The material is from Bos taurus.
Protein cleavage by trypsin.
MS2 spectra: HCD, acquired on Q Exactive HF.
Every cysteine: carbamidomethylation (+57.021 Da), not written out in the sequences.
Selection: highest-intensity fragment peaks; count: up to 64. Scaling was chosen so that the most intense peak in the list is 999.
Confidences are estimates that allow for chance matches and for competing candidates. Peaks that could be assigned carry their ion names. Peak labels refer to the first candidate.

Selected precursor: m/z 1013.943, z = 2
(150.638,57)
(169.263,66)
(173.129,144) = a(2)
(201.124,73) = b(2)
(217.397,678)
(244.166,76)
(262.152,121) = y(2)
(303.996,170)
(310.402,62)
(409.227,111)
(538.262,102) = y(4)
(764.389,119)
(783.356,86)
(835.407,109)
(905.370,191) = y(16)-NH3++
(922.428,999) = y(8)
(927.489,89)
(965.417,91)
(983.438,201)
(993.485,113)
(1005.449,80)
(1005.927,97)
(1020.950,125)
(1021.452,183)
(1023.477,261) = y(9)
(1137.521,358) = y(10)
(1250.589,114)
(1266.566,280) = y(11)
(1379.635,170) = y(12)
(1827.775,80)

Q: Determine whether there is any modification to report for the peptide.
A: No, none.

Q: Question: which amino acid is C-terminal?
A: Arginine, R.

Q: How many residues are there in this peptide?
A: The peptide is 18 residues long.

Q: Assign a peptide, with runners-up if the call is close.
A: TVDDGCLENTPDTAEFSR (90%)

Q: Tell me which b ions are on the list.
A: b2.

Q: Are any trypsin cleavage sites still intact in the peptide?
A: Zero missed sites.

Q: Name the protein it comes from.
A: Neuroendocrine protein 7B2 (SCG5, A0A3S5ZPW1), residues 137 to 154.